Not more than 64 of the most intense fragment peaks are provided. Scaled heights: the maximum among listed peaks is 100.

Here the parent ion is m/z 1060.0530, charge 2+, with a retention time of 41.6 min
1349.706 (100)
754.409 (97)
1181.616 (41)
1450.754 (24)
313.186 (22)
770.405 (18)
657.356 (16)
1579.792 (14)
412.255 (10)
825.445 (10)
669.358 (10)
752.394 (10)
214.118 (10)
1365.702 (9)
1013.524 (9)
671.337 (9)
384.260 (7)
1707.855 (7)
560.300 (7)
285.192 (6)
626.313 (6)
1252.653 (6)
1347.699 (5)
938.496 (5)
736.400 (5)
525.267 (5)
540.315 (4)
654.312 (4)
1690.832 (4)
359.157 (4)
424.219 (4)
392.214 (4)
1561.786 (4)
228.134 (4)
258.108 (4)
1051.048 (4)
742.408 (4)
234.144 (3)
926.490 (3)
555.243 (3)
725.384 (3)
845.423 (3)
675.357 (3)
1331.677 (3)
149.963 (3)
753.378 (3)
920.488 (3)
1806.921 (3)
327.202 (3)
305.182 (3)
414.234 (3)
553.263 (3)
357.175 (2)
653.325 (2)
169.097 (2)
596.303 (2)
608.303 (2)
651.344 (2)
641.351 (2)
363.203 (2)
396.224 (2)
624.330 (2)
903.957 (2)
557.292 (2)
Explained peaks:
y2 +SK	234.14
y3 +A	305.18
y4 +S	392.21
y6 +PA	560.30
y7 +P	657.36
y8 +P	754.41
y9 +A	825.45
y10 +T	926.49
y11 +S	1013.52
y13 +PA	1181.62
y14 +A	1252.65
y15 +P	1349.71
y15(2+)	675.36
y16 +T	1450.75
y17 +E	1579.79
y18 +Q	1707.86
y19 +V	1806.92
y19(2+)	903.96
b3 +GGV	214.12
b4 +V	313.19
b5 +V	412.26
b6 +Q	540.32
b7 +E	669.36
b8 +T	770.41
b10 +PA	938.50
b15	1365.70
y8-18	736.40
y17-18	1561.79
y18-17	1690.83
y18-18(2+)	845.42
b7-18	651.34
b8-18	752.39
b8-17	753.38
b10-18	920.49
b15-18	1347.70
a4	285.19
a5	384.26
a8	742.41
parent-18(2+)	1051.05
int PA	169.10
int VQ	228.13
int QE	258.11
int VVQ	327.20
int VQE	357.18
int QET	359.16
int APPP	363.20
int PAPAS	424.22
int PAPAST	525.27
Best match: GGVVVQETPAPASTAPPPASASK
Confidence in the match: 99%
Elemental formula: C92H151N25O32
Calculated mass: 2118.0957 Da
Explained intensity: 91%
Bond coverage: 17 of 22
Measured neutral mass: 2118.091 Da

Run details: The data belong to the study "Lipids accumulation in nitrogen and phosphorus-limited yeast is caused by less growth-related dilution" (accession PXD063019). Species listed for the study: Yarrowia lipolytica and Rhodotorula toruloides. Recorded for this sample: strain: IFO0880; material: cells; method: label-free data-dependent acquisition, Orbitrap Fusion Lumos. The proteins underwent trypsin digestion. Spectra were acquired by HCD fragmentation.